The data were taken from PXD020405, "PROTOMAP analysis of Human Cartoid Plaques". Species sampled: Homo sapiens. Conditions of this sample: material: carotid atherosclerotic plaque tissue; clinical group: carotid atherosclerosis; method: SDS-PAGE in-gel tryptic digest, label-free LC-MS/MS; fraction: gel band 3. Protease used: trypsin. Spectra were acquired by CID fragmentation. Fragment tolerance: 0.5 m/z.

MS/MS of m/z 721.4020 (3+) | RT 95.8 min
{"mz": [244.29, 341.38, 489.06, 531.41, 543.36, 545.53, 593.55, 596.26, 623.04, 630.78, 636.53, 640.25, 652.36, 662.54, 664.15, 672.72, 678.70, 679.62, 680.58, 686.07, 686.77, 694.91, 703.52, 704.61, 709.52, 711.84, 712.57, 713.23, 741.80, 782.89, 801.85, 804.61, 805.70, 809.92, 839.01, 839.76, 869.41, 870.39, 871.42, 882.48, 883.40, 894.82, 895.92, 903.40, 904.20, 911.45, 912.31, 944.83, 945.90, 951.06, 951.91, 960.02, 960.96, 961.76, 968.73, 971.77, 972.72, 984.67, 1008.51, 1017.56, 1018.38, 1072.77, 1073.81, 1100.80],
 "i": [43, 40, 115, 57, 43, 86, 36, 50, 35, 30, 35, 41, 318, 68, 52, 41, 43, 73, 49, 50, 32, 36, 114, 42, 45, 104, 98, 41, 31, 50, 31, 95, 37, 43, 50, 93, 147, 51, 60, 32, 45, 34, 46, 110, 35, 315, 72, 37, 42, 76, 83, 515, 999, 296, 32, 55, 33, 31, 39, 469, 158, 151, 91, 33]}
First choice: KIVGAEIQHITYQ(+0.98)HWLPK
Probability correct: 0.60
Runners-up: KIVGAEIQ(+0.98)HITYQHWLPK (confidence 0.30)
Protein match: Peroxidasin homolog (PXDN, Q92626)
Residues: 1020-1037
Protein's organism: Homo sapiens
Precursor neutral mass: 2161.184 Da
Assignments, assuming the first: 244.29 is y2, 341.38 is b3, 489.06 is b9++, 545.53 is b10++, 596.26 is b11++, 711.84 is b7, 839.76 is b8, 883.40 is y14++, 911.45 is y15++, 960.02 is b16++, 1017.56 is y17++, 1072.77 is b10-NH3